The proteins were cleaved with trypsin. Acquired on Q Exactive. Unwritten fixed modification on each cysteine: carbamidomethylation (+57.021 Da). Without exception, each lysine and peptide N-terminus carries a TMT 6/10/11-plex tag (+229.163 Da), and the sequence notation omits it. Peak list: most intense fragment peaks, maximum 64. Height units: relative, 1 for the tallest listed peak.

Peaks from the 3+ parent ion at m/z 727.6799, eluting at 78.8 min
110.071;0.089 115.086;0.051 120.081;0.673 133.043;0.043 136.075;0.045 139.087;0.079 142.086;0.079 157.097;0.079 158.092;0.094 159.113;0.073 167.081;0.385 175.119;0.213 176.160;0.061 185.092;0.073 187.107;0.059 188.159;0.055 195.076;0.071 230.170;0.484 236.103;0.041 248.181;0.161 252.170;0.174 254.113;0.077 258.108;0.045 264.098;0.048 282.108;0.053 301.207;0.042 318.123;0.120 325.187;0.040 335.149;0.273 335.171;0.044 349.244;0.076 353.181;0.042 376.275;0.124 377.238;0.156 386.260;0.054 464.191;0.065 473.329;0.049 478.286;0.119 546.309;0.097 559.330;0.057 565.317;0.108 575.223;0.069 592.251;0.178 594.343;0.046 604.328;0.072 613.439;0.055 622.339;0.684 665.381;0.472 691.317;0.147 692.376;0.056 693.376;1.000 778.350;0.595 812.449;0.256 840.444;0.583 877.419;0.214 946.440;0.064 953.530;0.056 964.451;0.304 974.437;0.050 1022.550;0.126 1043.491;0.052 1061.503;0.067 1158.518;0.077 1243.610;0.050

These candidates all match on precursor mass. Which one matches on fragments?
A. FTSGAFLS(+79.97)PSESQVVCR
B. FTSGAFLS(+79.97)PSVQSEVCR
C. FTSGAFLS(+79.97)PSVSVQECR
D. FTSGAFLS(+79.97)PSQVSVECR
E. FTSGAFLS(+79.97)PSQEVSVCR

Select C (FTSGAFLS(+79.97)PSVSVQECR).

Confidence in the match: very strong, 99%
Peak assignments: immonium F at 120.081, immonium C(cam) at 133.043, internal PS-CO at 157.097, y_1-NH3 at 158.092, internal SV-CO at 159.113, internal PS-H2O at 167.081, y_1 at 175.119, internal PS at 185.092, internal SV at 187.107, intact tag at 230.170, internal QE at 258.108, y_2-NH3 at 318.123, y_2 at 335.149, a_1 at 349.244, b_1 at 377.238, y_3 at 464.191, b_2 at 478.286, b_3 at 565.317, y_4-NH3 at 575.223, y_4 at 592.251, a_4 at 594.343, b_4-H2O at 604.328, b_4 at 622.339, a_5 at 665.381, y_5 at 691.317, b_5 at 693.376, y_6 at 778.350, a_6 at 812.449, b_6 at 840.444, y_7 at 877.419, y_8-H2O at 946.440, b_7 at 953.530, y_8 at 964.451, b_8-H3PO4 at 1022.550, y_9-H2O at 1043.491, y_9 at 1061.503, y_11-H3PO4 at 1243.610